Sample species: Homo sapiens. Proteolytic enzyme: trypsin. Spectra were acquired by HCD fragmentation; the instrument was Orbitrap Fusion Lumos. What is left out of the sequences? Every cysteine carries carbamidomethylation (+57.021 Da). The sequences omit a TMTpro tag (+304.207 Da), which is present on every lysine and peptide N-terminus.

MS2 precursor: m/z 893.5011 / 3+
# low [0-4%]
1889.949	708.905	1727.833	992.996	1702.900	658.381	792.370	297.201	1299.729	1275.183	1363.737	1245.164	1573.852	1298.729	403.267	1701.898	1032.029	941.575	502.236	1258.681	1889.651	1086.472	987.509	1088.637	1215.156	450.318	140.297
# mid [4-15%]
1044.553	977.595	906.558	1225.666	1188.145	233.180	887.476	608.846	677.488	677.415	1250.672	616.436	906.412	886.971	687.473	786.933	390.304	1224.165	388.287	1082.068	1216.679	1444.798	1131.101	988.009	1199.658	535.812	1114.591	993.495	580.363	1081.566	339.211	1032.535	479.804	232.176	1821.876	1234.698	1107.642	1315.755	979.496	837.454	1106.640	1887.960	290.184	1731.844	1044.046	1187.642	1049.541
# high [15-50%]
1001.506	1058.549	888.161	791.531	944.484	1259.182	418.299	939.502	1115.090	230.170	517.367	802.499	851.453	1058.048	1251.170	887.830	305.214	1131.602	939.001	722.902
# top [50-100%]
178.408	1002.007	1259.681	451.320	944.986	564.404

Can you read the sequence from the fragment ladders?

A precursor at m/z 893.5011 with charge 3+ means a neutral mass of 2677.481 Da.

y ions in order from the C-terminus, measured from water plus a proton (19.018):
y1 451.320: +432.302 = K(+304.21)
y2 564.404: +113.084 = L/I
y3 677.488: +113.084 = L/I
y4 791.531: +114.043 = N
y5 906.558: +115.027 = D
y6 977.595: +71.037 = A
y7 1106.640: +129.045 = E
y8 1234.698: +128.058 = Q
y9 1363.737: +129.039 = E
From the last y ion to the intact peptide (MH+): 1314.75 = a gap of unknown composition

b series, read from the N-terminus, beginning at a proton (1.007):
b1 418.299: +417.292 = L/I with the terminal +304.21
b2 517.367: +99.068 = V
b3 616.436: +99.069 = V
b4 687.473: +71.037 = A
b5 802.499: +115.026 = D
b? 1216.679: +414.180 = a gap of unknown composition
b? 1315.755: +99.076 = V
b? 1444.798: +129.043 = E
b? 1701.898: +257.100 = a gap, perhaps A + W, or C(+57.02) + P, or E + Q
b? 1887.960: +186.062 = a gap, perhaps W, or A + D, or E + G

These singly charged ions give only part of the sequence: LVVAD[414.180 Da]VEQEADNLLK. Leu and Ile weigh the same, so both are written L.

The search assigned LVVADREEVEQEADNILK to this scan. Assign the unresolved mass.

The gap of 414.180 is REE, calculated 414.186.
Whole peptide: calculated 2677.478 Da, measured 2677.481.

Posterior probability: 0.99
Identified fragments:
b(15)++ isotope	1002.007
y(1)	451.320
b(14)++ isotope	944.986
y(2)	564.404
b(15)++	1001.506
b(16)++ isotope	1058.549
p-NH3+++ isotope	888.161
y(4)	791.531
b(14)++	944.484
b(1)	418.299
y(13)++ isotope	939.502
b(2)	517.367
b(5)	802.499
b(12)++	851.453
b(16)++	1058.048
p-NH3+++	887.830
cleaved tag	305.214
y(17)++ isotope	1131.602
y(13)++	939.001
b(10)++	722.902
y(6)	977.595
y(5)	906.558
b(13)++ isotope	887.476
b(8)++	608.846
y(3)	677.488
b(3)	616.436
b(13)++	886.971
b(4)	687.473
b(11)++	786.933
a(1)	390.304
y(16)++ isotope	1082.068
b(8)	1216.679
b(10)	1444.798
y(17)++	1131.101
y(14)-NH3++	988.009
b(8)-NH3	1199.658
b(7)-NH3++	535.812
b(17)++	1114.591
b(15)-NH3++ isotope	993.495
y(16)++	1081.566
y(15)++ isotope	1032.535
b(6)++	479.804
y(8)	1234.698
y(7) isotope	1107.642
b(9)	1315.755
y(7)	1106.640
b(14)	1887.960
b(16)-NH3++	1049.541
b(15)-NH3++	992.996
b(12) isotope	1702.900
b(9)++	658.381
b(9)-NH3 isotope	1299.729
y(9)	1363.737
y(11)-H2O	1573.852
b(9)-NH3	1298.729
b(12)	1701.898
y(15)++	1032.029
b(6)-NH3	941.575
y(14)-H2O++	987.509
y(7)-H2O	1088.637